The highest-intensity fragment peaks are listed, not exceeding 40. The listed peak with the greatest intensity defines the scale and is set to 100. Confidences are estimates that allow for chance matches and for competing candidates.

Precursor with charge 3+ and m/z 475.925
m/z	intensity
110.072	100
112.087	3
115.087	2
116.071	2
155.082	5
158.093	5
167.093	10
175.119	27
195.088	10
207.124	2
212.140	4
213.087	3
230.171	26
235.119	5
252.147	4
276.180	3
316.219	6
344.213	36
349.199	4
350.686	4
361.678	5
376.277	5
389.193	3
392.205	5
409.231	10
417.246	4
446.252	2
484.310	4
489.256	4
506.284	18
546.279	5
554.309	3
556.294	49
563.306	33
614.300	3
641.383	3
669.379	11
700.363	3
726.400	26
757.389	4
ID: (+229.16)-NPDLGHGPPHR (firm, 99%)
Modified residues: a TMT 6/10/11-plex tag on the N-terminus; Chemical formula: C59[13C]4H97N20[15N]O17; Share of listed intensity explained: 90%; Bond coverage: 8 of 10; Measured neutral mass: 1424.753 Da
Identified fragments: {"H immonium": 110.072, "R-17 immonium": 112.087, "internal GP": 155.082, "y_1-17": 158.093, "internal GH-28": 167.093, "y_1": 175.119, "internal GH": 195.088, "internal PH-28": 207.124, "internal PD": 213.087, "tag ion": 230.171, "internal PH": 235.119, "a_1": 316.219, "b_1": 344.213, "y_6^2": 350.686, "internal HGPP": 389.193, "y_3-17": 392.205, "y_3": 409.231, "y_4-17": 489.256, "y_4": 506.284, "y_5-17": 546.279, "b_3": 556.294, "y_5": 563.306, "a_4": 641.383, "b_4": 669.379, "y_6": 700.363, "b_5": 726.400, "y_7": 757.389}

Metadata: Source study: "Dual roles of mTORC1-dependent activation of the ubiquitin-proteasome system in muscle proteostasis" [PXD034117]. Organism of origin: Mus musculus. Conditions of this sample: material: skeletal muscle. The digestion used trypsin. The mass spectrometer was Q Exactive HF.